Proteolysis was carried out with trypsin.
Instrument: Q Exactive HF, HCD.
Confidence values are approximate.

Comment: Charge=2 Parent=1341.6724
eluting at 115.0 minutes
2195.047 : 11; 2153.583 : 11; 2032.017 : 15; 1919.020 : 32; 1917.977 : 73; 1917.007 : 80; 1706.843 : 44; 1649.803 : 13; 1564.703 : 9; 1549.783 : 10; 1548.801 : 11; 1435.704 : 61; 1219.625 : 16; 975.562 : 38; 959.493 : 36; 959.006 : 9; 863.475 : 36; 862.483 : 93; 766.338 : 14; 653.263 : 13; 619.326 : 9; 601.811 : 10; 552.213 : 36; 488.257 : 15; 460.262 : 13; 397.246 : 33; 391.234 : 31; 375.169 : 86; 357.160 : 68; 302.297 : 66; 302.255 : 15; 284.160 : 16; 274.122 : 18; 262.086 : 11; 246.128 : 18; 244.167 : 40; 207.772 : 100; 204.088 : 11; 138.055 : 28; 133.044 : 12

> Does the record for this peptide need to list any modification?
Yes, the peptide bears carbamidomethylation on C3.

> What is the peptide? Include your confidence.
{"ITC(cam)IYDPLGTISEEDLPNLFFPK": 0.99}

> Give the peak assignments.
ion	m/z
y7	862.483
b3	375.169
y17	1917.007
b3-H2O	357.160
y12	1435.704
y15	1706.843
y2	244.167
y8	975.562
int(C(cam)IYD)	552.213
y3	391.234
int(C(cam)I-CO)	246.128
int(C(cam)I)	274.122
y10	1219.625
y18	2032.017
b4	488.257
b6	766.338
a4	460.262
immonium C(cam)	133.044
int(TC(cam))	262.086
y19	2195.047
y13	1548.801
y17++	959.006
int(PNLFF)	619.326

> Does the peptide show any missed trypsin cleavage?
No, none.

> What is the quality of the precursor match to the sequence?
The mass error is +0.1 ppm, as the calculated m/z is 1341.6722.

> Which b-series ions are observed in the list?
b3, b4 and b6.